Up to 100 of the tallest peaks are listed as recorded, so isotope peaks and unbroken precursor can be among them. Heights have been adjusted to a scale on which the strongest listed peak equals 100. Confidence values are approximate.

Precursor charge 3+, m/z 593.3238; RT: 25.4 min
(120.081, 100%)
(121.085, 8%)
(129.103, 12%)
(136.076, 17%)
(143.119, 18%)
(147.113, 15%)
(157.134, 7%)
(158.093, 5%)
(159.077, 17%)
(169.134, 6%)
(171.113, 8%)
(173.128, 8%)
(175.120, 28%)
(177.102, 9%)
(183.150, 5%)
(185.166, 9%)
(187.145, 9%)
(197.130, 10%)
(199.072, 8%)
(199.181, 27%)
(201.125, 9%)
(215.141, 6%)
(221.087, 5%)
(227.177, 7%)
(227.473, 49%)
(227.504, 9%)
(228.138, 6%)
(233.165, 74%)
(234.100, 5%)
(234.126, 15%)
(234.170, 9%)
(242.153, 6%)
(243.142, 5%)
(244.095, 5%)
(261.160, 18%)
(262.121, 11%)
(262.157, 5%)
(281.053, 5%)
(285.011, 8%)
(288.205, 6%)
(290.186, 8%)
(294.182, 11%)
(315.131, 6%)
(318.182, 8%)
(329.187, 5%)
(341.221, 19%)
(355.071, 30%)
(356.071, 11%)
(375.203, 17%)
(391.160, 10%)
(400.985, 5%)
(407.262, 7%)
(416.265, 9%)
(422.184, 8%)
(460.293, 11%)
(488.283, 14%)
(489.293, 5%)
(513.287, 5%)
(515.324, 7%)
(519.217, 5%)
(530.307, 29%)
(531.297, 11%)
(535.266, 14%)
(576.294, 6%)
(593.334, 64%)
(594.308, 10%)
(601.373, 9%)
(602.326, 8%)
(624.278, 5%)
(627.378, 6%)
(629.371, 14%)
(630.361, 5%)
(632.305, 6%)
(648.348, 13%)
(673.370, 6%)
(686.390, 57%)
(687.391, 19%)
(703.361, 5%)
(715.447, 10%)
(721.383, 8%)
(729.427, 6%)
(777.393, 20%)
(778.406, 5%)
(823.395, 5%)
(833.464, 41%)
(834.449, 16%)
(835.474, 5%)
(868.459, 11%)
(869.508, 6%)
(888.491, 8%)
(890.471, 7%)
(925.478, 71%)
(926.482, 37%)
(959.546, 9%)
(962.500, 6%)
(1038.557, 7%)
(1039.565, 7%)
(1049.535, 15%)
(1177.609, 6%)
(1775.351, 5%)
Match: IINFLQSEFGVNQIR (prob. 99%)
Modified residues: none; Monoisotopic mass: 1776.9523 Da; Matched intensity: 33%; Bond coverage: 13 of 14; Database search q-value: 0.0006; Neutral mass: 1776.950 Da
Peak assignments: 120.081 = Imm-F; 121.085 = Imm-F M+1; 158.093 = y1-NH3; 175.120 = y1; 199.181 = a2; 227.177 = b2; 288.205 = y2; 341.221 = b3; 375.203 = int(INF); 416.265 = y3; 460.293 = a4; 488.283 = b4; 513.287 = y4-NH3; 530.307 = y4; 601.373 = b5; 629.371 = y5; 686.390 = y6; 687.391 = y6 M+1; 729.427 = b6; 833.464 = y7; 962.500 = y8; 1049.535 = y9; 1177.609 = y10

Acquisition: Proteolysis was carried out with trypsin. MS/MS on Q Exactive HF, fragmentation by HCD.